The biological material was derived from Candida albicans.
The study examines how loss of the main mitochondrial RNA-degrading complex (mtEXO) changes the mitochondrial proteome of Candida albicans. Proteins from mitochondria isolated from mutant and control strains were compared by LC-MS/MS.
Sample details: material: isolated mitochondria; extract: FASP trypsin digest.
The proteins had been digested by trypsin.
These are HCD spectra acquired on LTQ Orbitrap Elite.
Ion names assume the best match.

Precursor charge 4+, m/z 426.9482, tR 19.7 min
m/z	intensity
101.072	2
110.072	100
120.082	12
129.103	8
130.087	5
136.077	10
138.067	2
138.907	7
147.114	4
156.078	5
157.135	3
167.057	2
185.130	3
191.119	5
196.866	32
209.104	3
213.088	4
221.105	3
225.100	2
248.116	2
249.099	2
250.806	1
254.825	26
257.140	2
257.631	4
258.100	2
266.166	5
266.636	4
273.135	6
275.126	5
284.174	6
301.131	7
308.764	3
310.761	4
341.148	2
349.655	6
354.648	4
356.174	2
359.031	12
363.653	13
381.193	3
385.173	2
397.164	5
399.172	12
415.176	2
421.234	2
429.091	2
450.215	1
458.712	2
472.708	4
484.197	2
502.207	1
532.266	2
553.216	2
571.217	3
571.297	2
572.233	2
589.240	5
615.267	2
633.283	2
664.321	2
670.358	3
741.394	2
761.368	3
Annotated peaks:
101.072 imm(Q)
110.072 imm(H)
120.082 imm(F)
129.103 y1-H2O
130.087 y1-NH3
136.077 imm(Y)
147.114 y1
209.104 HA internal
213.088 PD internal
225.100 SH internal
266.636 y4-NH3++
273.135 a2
275.126 HH internal
284.174 y2
301.131 b2
341.148 PDQ internal
354.648 b6-H2O++
356.174 HAF internal
363.653 b6++
381.193 y6++
397.164 b3-H2O
399.172 b7++
415.176 b3
421.234 y3
472.708 b8++
484.197 b4-H2O
502.207 b4
532.266 y4-NH3
589.240 b5
615.267 PDQHH internal
664.321 y5
761.368 y6
Putative IDs:
- HYNSSHAFPDQHHK 99%
Modified residues: none; Elemental formula: C75H101N25O22; Calculated monoisotopic mass: 1703.7553 Da; Share of listed intensity explained: 61%; Bond coverage: 11 of 13; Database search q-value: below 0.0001